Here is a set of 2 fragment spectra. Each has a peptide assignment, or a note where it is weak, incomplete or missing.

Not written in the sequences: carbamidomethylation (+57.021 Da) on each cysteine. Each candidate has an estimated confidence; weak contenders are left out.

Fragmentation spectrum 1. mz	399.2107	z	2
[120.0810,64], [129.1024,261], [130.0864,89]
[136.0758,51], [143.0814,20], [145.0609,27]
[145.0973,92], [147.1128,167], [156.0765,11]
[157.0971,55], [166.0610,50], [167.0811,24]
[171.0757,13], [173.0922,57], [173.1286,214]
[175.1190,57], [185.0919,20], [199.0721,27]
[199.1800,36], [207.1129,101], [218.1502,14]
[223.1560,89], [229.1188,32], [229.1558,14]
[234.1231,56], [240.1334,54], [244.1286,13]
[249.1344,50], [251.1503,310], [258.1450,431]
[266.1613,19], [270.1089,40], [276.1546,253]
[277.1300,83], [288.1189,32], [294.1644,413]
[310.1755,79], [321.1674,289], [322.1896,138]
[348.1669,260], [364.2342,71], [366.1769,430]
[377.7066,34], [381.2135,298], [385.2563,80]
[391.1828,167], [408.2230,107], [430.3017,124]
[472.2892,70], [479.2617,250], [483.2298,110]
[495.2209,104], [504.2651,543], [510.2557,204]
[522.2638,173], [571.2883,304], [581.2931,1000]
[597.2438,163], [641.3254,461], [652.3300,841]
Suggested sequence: GVHDLEK (moderate)
Ions assigned: {"y1": 147.11, "y2": 276.15, "y4": 504.27, "y5": 641.33, "y5^2": 321.17, "b2": 157.10, "b5": 522.26, "y1-17": 130.09, "y2-18": 258.15, "a2": 129.10, "a3": 266.16, "internal HDL": 366.18, "internal HDLE": 495.22}

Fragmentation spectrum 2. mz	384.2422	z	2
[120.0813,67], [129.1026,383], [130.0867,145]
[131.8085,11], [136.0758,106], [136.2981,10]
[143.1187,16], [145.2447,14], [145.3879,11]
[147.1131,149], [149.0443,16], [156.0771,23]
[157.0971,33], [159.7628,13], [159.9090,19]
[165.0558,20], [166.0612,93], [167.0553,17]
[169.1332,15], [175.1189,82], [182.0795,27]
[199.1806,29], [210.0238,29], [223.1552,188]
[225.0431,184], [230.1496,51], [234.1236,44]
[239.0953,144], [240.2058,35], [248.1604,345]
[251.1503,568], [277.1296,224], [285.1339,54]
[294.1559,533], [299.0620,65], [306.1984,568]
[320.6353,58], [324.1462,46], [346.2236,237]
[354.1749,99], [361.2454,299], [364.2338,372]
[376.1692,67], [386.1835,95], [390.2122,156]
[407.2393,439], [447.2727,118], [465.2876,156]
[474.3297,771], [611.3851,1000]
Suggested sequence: GVHILTK (moderate); alternatively GVIHLTK (very low)
Ions assigned, assuming the first: {"y1": 147.11, "y2": 248.16, "y3": 361.25, "y4": 474.33, "y5": 611.39, "y5^2": 306.20, "b2": 157.10, "b3": 294.16, "b4": 407.24, "y1-17": 130.09, "y2-18": 230.15, "a2": 129.10, "internal HI-28": 223.16, "internal HI": 251.15, "internal HIL": 364.23}

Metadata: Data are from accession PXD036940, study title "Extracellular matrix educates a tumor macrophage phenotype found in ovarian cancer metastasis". Sample source (organism): Homo sapiens. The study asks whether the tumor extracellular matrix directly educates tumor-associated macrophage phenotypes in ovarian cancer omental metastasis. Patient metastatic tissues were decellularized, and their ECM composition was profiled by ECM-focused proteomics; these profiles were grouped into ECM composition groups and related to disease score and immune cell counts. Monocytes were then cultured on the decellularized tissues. Decellularized tissue sections; ECM enriched, solubilized in 8 M urea, reduced, alkylated, Lys-C and trypsin digested; label-free nanoUPLC-MS/MS (Orbitrap), Mascot search. Sample details: clinical group: ovarian cancer metastasis; extract: ECM enrichment, urea solubilization, trypsin digest. Enzyme used for proteolysis: trypsin. The data come from Q Exactive.